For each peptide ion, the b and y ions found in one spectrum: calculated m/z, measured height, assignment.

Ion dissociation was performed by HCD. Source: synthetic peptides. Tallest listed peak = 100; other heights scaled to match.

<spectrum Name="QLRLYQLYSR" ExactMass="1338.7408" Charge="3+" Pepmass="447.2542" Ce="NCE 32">
<productMz>175.119 213.111 242.150 262.151 269.653 337.703 398.251 401.732 425.214 511.335 538.298 549.806 606.348 666.357 674.398 802.457 829.420 915.541 942.504</productMz>
<I>23 4 2 30 2 4 6 1 100 8 76 17 17 18 29 11 3 1 2</I>
<assignment>"y1" "y3++" "b2" "y2" "y4++" "b5++" "b3" "b6++" "y3" "b4" "y4" "y8++" "y9++" "y5" "b5" "b6" "y6" "b7" "y7"</assignment>
</spectrum>

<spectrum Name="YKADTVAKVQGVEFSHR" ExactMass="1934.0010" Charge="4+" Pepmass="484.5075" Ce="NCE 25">
<productMz>175.119 273.643 292.166 312.178 338.164 363.203 399.210 416.209 478.230 486.600 524.943 546.278 548.622 579.277 581.317 591.320 593.820 629.339 630.851 675.321 678.346 678.873 695.372 729.397 749.383</productMz>
<I>18 29 29 18 18 6 59 6 12 18 12 88 82 12 100 41 12 47 41 82 29 12 53 18 12</I>
<assignment>"y1" "y4++" "b2" "y2" "y5++" "b3" "y3" "y7++" "b4" "y13+++" "y14+++" "y4" "y15+++" "b5" "b11++" "y16+++" "y10++" "y11++" "b12++" "y5" "b6" "y12++" "b13++" "y13++" "b7"</assignment>
</spectrum>

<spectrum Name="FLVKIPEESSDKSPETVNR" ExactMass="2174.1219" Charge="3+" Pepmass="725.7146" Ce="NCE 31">
<productMz>175.119 261.160 289.162 358.190 360.228 388.230 401.706 465.754 488.323 489.278 523.267 566.783 601.407 610.299 618.321 674.821 715.373 730.885 739.342 787.868 802.405 844.410 908.458 930.500 956.545 957.992 1014.534 1045.527 1132.559 1219.591 1245.636 1348.634 1477.677 1574.729</productMz>
<I>5 38 2 6 8 1 2 3 5 7 1 1 17 5 4 7 42 4 4 100 31 27 19 8 2 14 1 3 4 4 3 1 1 5</I>
<assignment>"y1" "b2" "y2" "y6++" "b3" "y3" "y7++" "y8++" "b4" "y4" "y9++" "y10++" "b5" "y11++" "y5" "y12++" "y6" "b13++" "y13++" "y14++" "y7" "y15++" "y16++" "y8" "b8" "y17++" "y18++" "y9" "y10" "y11" "b11" "y12" "y13" "y14"</assignment>
</spectrum>

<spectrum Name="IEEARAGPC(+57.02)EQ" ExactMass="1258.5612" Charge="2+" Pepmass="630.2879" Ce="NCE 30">
<productMz>147.076 243.134 276.119 372.177 436.150 492.732 533.202 557.253 590.224 599.315 661.261 670.352 727.373 817.362 824.426 888.399 984.457 1017.442 1113.499 1146.484</productMz>
<I>53 100 10 12 4 11 28 19 10 28 8 23 47 19 5 41 36 94 47 39</I>
<assignment>"y1" "b2" "y2" "b3" "y3" "b9++" "y4" "b10++" "y5" "b5" "y6" "b6" "b7" "y7" "b8" "y8" "b9" "y9" "b10" "y10"</assignment>
</spectrum>

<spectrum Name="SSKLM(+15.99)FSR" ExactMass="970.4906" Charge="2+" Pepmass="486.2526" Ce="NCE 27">
<productMz>175.071 175.119 262.151 303.166 399.221 409.219 416.250 442.737 556.255 563.286 669.339 710.354 797.434 884.466</productMz>
<I>11 9 7 13 100 26 24 47 59 6 95 3 25 1</I>
<assignment>"b2" "y1" "y2" "b3" "y6++" "y3" "b4" "y7++" "y4" "b5" "y5" "b6" "y6" "y7"</assignment>
</spectrum>

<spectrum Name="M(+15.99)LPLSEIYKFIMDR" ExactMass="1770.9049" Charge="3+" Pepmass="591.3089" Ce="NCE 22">
<productMz>175.119 261.127 651.332 681.339 707.874 756.400 812.942</productMz>
<I>1 17 2 1 2 100 2</I>
<assignment>"y1" "b2" "y10++" "y5" "y11++" "y12++" "y13++"</assignment>
</spectrum>

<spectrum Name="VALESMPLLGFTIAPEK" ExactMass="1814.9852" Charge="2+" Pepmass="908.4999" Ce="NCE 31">
<productMz>147.113 171.113 276.155 284.197 373.208 413.239 444.245 557.329 593.348 631.312 658.377 658.868 728.365 805.445 862.467 975.551 1088.635 1185.688 1316.728 1403.760 1532.803 1645.887</productMz>
<I>3 17 2 11 33 5 19 5 5 2 10 1 1 4 24 12 5 100 10 16 8 2</I>
<assignment>"y1" "b2" "y2" "b3" "y3" "b4" "y4" "y5" "y11++" "b6" "y6" "y12++" "b7" "y7" "y8" "y9" "y10" "y11" "y12" "y13" "y14" "y15"</assignment>
</spectrum>

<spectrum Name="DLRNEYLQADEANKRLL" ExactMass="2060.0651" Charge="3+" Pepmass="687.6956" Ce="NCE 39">
<productMz>132.102 229.118 314.656 322.216 357.735 385.219 396.188 401.287 422.256 452.730 499.262 515.288 529.382 628.305 643.425 714.462 791.368 843.505 904.452 958.532 1029.569 1032.511 1103.548 1157.627 1218.575 1270.711</productMz>
<I>6 4 5 2 4 9 3 14 2 3 12 3 16 100 19 33 91 38 37 29 35 11 3 12 3 2</I>
<assignment>"y1" "b2" "b5++" "y5++" "y6++" "b3" "b6++" "y3" "y7++" "b7++" "b4" "y9++" "y4" "b5" "y5" "y6" "b6" "y7" "b7" "y8" "y9" "b8" "b9" "y10" "b10" "y11"</assignment>
</spectrum>

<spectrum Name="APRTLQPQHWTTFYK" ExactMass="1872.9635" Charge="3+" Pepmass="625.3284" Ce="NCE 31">
<productMz>147.113 169.097 310.176 334.198 491.743 515.283 539.330 558.292 604.298 608.323 658.847 659.340 667.389 709.370 782.905 845.419 864.436 892.500 982.478 1029.559 1207.589</productMz>
<I>48 10 29 24 33 33 14 10 38 24 14 33 100 24 24 52 19 48 48 14 14</I>
<assignment>"y1" "b2" "y2" "b6++" "y7++" "b9++" "b5" "y4" "y9++" "b10++" "b11++" "y5" "b6" "b12++" "b13++" "y6" "b14++" "b8" "y7" "b9" "y9"</assignment>
</spectrum>

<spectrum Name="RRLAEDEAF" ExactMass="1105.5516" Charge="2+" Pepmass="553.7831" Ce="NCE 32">
<productMz>166.086 237.123 313.210 313.690 371.204 435.725 471.244 626.373 741.400 941.480 950.458</productMz>
<I>14 5 2 9 100 32 13 1 3 2 2</I>
<assignment>"y1" "y2" "b2" "b5++" "b6++" "b7++" "b8++" "b5" "b6" "b8" "y8"</assignment>
</spectrum>

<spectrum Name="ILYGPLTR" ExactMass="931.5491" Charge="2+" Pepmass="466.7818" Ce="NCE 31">
<productMz>175.119 227.175 243.655 276.167 486.303 543.325 706.388 819.472</productMz>
<I>4 16 5 1 12 32 100 19</I>
<assignment>"y1" "b2" "y4++" "y2" "y4" "y5" "y6" "y7"</assignment>
</spectrum>

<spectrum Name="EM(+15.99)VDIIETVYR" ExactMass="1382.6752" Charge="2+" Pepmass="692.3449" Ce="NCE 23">
<productMz>175.119 277.085 338.182 376.154 437.251 447.258 491.181 538.298 554.306 604.265 627.824 667.341 717.349 780.425 846.391 893.509 947.439 1008.536 1046.507 1107.604</productMz>
<I>5 25 21 12 11 2 8 28 4 16 4 77 7 100 2 24 1 48 1 38</I>
<assignment>"y1" "b2" "y2" "b3" "y3" "y7++" "b4" "y4" "y9++" "b5" "y10++" "y5" "b6" "y6" "b7" "y7" "b8" "y8" "b9" "y9"</assignment>
</spectrum>

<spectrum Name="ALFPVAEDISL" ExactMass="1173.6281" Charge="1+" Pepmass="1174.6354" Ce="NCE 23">
<productMz>332.197 429.250 528.318 576.288 599.355 647.325 728.398 843.425 956.509 990.514 1043.541</productMz>
<I>3 2 10 2 21 10 24 98 100 26 35</I>
<assignment>"b3" "b4" "b5" "y5" "b6" "y6" "b7" "b8" "b9" "y9" "b10"</assignment>
</spectrum>

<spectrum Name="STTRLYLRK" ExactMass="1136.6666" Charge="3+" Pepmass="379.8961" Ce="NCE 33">
<productMz>147.113 189.087 223.622 303.214 416.298 424.777 446.236 475.301 525.825 559.320 579.361 692.445 722.383</productMz>
<I>20 10 2 6 19 9 7 100 69 5 17 20 2</I>
<assignment>"y1" "b2" "b4++" "y2" "y3" "y6++" "b4" "y7++" "y8++" "b5" "y4" "y5" "b6"</assignment>
</spectrum>